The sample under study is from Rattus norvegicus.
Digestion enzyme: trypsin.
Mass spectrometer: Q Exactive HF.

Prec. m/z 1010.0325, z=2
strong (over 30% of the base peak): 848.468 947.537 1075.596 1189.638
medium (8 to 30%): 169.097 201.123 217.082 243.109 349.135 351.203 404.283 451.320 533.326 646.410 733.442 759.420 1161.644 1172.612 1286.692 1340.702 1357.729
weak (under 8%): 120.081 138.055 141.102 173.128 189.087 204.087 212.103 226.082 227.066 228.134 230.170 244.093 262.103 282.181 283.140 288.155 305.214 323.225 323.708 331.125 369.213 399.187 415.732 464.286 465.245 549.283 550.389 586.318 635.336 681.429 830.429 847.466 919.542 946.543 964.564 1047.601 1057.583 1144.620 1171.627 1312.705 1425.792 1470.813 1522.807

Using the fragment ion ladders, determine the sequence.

With m/z 1010.0325 and charge 2+, the precursor has a neutral mass of 2018.050 Da.

y series, C-terminal residue first, counted from water plus a proton (19.018):
y2 262.103: +243.085 = a gap, perhaps D + Q, or E + N, or G + W
y3 349.135: +87.032 = S
y? 830.429: +481.294 = a gap (residues unknown)
Mass difference, last y ion to MH+: 1188.63 = a gap (residues unknown)

Reading the b ions from the N-terminus, with a proton (1.007) as the start:
b1 404.283: +403.276 = V with the terminal +304.21
b2 533.326: +129.043 = E
b3 646.410: +113.084 = L/I
b4 733.442: +87.032 = S
b5 848.468: +115.026 = D
b6 947.537: +99.069 = V
b7 1075.596: +128.059 = Q
b8 1189.638: +114.042 = N
b9 1286.692: +97.054 = P
b10 1357.729: +71.037 = A
b11 1470.813: +113.084 = L/I

Between the cleavages of b 1470.813 and y 349.135, by the precursor mass: 200.12 = a gap, perhaps L/I + S, or T + V

These steps get as far as [TMTpro]-VELSDVQNPAL[200.12 Da]S[243.085 Da], leaving the gaps open. L is written for L/I.

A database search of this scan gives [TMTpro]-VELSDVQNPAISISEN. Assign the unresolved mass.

200.12 = SI (calculated 200.116)
243.085 = EN (calculated 243.086)
Total: 2018.049 Da calculated, 2018.050 Da from the precursor.

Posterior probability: 99%
Peak assignments:
internal PA-CO: 141.10
internal PA: 169.10
internal LS-CO: 173.13
internal SE-CO: 189.09
internal LS: 201.12
internal NP: 212.10
internal SE: 217.08
internal VQ: 228.13
internal QN: 243.11
y2-H2O: 244.09
y2: 262.10
internal PAI: 282.18
internal NPA: 283.14
internal SIS: 288.16
cleaved tag: 305.21
y3-H2O: 331.13
y3: 349.14
internal PAIS: 369.21
b1: 404.28
b2: 533.33
b3: 646.41
b4: 733.44
y8: 830.43
b5: 848.47
a6: 919.54
b6: 947.54
a7: 1047.60
b7-H2O: 1057.58
b7: 1075.60
a8: 1161.64
b8-H2O: 1171.63
b8-NH3: 1172.61
b8: 1189.64
b9: 1286.69
b10-NH3: 1340.70
b10: 1357.73
b11: 1470.81